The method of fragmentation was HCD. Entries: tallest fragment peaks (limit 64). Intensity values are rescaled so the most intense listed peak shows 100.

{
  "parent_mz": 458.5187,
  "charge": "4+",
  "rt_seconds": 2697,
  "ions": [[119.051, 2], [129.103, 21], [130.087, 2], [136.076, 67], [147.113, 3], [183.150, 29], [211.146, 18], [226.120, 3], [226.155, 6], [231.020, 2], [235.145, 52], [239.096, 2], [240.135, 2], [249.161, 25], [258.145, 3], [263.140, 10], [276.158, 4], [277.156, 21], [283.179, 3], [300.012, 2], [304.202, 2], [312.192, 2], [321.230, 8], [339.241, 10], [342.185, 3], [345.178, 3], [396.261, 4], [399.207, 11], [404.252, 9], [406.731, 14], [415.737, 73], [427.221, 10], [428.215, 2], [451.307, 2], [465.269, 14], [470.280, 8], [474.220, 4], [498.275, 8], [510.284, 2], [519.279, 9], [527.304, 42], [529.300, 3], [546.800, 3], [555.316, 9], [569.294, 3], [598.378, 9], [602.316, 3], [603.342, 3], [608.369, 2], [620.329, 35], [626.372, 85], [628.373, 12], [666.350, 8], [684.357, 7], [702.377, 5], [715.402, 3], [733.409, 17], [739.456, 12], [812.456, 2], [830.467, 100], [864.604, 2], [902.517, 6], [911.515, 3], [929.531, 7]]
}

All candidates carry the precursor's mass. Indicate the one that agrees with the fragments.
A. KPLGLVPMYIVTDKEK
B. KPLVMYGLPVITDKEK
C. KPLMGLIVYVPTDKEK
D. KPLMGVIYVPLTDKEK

Option D: KPLMGVIYVPLTDKEK. Tally of matched b and y ions: 9 for A, 12 for B, 10 for C and 20 for D.

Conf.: confident
Annotated peaks: y7 = 830.47, b6 = 626.37, y7^2 = 415.74, imm(Y) = 136.08, internal YV-CO = 235.15, b5 = 527.30, y5 = 620.33, internal PL-CO = 183.15, internal IY-CO = 249.16, y1-H2O = 129.10, internal IY = 277.16, internal PL = 211.15, y6 = 733.41, y8^2 = 465.27, y7-H2O^2 = 406.73, b7 = 739.46, internal PLMG = 399.21, b3 = 339.24, internal YV = 263.14, internal PLTD = 427.22, a6 = 598.38, internal PLTDK = 555.32, y3 = 404.25, y4 = 519.28, b4 = 470.28, y13^3 = 498.28, b3-H2O = 321.23, y8 = 929.53, internal PLTDKE = 684.36, b2 = 226.16, b8 = 902.52, y2 = 276.16, internal TDKE = 474.22, y6-H2O = 715.40, y2-H2O = 258.15, y5-H2O = 602.32, y9^2 = 546.80, y10^2 = 603.34, y1 = 147.11, internal PLM = 342.19, y8-H2O = 911.52, internal TDK = 345.18, internal PLT = 312.19, y1-NH3 = 130.09, y7-H2O = 812.46, b6-H2O = 608.37